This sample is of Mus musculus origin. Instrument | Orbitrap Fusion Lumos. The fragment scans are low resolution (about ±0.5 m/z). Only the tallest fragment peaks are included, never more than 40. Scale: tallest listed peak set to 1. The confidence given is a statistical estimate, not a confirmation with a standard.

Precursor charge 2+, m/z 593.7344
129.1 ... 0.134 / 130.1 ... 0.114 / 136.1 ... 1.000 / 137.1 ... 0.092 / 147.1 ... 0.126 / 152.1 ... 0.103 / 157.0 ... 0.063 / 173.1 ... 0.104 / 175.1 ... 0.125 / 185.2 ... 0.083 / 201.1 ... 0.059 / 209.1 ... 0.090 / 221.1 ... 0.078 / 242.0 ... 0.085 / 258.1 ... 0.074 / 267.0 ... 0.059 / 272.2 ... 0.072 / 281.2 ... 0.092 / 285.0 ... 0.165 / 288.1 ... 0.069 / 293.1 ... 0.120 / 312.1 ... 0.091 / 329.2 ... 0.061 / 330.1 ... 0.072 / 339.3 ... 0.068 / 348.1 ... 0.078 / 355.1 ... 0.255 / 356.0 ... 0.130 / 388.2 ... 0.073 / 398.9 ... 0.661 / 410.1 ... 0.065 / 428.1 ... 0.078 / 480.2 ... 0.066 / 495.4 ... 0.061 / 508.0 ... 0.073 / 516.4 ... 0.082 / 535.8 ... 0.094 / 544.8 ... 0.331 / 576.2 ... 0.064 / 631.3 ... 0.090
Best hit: unknown
Precursor neutral mass: 1185.454 Da